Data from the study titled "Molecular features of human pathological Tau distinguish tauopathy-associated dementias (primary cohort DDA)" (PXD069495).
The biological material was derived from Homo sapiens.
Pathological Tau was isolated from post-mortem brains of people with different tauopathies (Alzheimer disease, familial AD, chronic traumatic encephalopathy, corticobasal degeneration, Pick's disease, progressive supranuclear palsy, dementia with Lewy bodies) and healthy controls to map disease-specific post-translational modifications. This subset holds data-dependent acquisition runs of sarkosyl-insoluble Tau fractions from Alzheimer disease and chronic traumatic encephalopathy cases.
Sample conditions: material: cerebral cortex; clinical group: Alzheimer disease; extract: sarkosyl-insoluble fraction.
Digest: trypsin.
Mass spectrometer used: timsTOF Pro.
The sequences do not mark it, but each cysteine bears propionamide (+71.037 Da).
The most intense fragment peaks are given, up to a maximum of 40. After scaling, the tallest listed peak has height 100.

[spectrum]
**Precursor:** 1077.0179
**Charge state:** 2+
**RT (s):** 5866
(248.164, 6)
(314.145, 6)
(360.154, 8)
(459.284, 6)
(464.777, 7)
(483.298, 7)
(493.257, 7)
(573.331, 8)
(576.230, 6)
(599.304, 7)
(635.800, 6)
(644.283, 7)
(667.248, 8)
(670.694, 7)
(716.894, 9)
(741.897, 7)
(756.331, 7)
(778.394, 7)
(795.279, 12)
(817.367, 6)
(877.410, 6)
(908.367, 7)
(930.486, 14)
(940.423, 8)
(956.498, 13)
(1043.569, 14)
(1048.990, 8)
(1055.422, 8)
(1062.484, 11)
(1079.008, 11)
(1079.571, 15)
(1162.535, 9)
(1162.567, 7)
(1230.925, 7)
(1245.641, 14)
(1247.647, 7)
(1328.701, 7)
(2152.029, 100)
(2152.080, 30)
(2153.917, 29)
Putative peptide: [Gln->pyro-Glu]-QYDEFEIFDGPSGQSPLLK (prob. 60%)
Measured neutral mass: 2152.021 Da
Ion assignments: b6 795.279; b7 908.367; b8 1055.422; y12 1245.641